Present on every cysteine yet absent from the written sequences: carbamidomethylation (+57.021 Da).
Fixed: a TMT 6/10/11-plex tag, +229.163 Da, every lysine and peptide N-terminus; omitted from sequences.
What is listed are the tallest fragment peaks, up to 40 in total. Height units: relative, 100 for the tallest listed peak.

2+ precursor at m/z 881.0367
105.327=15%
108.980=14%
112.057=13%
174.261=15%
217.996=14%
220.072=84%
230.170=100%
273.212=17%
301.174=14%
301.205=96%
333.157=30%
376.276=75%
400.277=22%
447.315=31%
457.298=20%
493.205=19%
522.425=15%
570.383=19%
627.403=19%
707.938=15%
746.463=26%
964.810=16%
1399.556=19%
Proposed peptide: AVGLGFGALAEVAK
Estimated confidence: firm
Other possibilities: nothing close
PTMs: only the fixed ones
Calculated mass: 1760.0602 Da
Mass error: -0.8 ppm
Matched intensity: 64%
Backbone bonds with an ion: 8 of 13
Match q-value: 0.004
Protein: Atypical kinase COQ8A, mitochondrial (COQ8A, Q8NI60)
Protein positions: 221-234
Taxon: Homo sapiens
Precursor neutral mass: 1760.059 Da
Peptide ends: one end was not made by the enzyme
Assignments:
whole tag 230.170
a1 273.212
b1 301.205
int(GFGA) 333.157
y1 376.276
b2 400.277
y2 447.315
b3 457.298
b4 570.383
b5 627.403
y5 746.463

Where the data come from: Taxon: Homo sapiens. The sample: material: lysate mix of HEK293, K-562, HepG2 cells and placenta; method: kinobeads pull-down, TMT labelled. For digestion, trypsin was used.